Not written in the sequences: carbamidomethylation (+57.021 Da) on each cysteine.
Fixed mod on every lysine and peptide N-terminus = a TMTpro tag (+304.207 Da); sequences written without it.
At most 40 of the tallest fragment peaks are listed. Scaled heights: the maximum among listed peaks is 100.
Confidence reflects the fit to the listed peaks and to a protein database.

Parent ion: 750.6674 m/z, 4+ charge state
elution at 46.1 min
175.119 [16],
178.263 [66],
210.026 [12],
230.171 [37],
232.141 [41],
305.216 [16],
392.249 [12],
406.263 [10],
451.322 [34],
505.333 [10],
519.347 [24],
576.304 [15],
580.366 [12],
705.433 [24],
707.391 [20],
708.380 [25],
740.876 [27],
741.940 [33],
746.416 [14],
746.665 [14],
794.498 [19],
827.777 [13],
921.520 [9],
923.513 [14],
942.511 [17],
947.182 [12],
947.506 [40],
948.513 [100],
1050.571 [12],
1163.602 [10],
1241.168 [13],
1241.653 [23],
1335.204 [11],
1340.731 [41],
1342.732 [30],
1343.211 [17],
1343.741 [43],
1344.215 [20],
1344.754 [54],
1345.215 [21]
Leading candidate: TLPVQEKDTVEESARPHLEGR
Estimated probability: 90%
Other candidates: nothing close
Modifications: only the fixed ones | Elemental formula: C117[13C]14H217N33[15N]4O42 | Calculated mass: 2998.6333 Da | Error: +2.4 ppm | Bonds covered: 7 of 20 | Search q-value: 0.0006 | Organism: Mus musculus | Measured neutral mass: 2998.640 Da
What each peak is: y2 232.141 | y13²⁺ 740.876 | y6 708.380 | b2 519.347 | b20³⁺ 942.511 | intact tag 305.216 | y1 175.119 | y10²⁺ 576.304 | precursor-NH3⁴⁺ isotope 746.665 | b19³⁺ 923.513 | precursor-NH3⁴⁺ 746.416 | y19²⁺ 1241.168 | y19³⁺ 827.777 | b1 406.263

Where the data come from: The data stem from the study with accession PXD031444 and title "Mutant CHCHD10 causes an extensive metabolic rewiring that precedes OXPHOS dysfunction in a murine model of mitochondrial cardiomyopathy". Biological source: Mus musculus. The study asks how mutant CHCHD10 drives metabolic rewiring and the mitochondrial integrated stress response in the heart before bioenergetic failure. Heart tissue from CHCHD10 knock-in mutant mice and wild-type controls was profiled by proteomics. Sample conditions: material: heart. The enzyme used for digestion was trypsin. The instrument was Orbitrap Fusion Lumos, and the fragmentation method was HCD.